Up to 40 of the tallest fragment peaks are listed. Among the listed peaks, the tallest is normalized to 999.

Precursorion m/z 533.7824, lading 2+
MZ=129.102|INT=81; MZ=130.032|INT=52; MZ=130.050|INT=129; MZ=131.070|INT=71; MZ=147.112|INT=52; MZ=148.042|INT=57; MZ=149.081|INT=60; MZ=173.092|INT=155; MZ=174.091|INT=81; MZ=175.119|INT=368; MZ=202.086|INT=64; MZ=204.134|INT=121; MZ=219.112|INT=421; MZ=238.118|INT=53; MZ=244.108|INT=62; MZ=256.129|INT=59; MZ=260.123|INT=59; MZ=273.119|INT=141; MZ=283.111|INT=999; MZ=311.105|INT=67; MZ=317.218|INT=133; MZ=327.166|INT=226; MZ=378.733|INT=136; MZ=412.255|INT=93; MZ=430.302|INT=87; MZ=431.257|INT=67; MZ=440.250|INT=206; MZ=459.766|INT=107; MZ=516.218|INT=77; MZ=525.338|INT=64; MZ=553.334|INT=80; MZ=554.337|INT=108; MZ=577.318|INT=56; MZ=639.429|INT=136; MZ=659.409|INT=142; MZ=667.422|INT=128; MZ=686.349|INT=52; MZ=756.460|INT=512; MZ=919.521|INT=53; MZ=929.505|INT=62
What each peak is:
| m/z | ion |
|---|---|
| 147.112 | y1 +K |
| 204.134 | y2 +G |
| 317.218 | y3 +L |
| 430.302 | y4 +L |
| 659.409 | y7 +SAA |
| 756.460 | y8 +P |
| 378.733 | y8 2+ |
| 919.521 | y9 +Y |
| 311.105 | b2 +M[Oxidation]Y |
| 129.102 | y1-H2O |
| 686.349 | b7-CH4SO |
| 283.111 | a2 |
| 238.118 | internal-PSA-H2O |
| 256.129 | internal-PSA |
| 327.166 | internal-PSAA |
| 440.250 | internal-PSAAL |
| 553.334 | internal-PSAALL |
Assignment: M[Oxidation]YPSAALLGK, 99%
PTMs: oxidation on M1
Molecular formula: C48H79N11O14S
Calculated monoisotopic mass: 1065.5529 Da
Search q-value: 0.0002
Specificity: one end was not made by the enzyme

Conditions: Sample: Marchantia polymorpha. For digestion, trypsin was used. Instrument: Orbitrap Exploris 480 (fragmentation by HCD).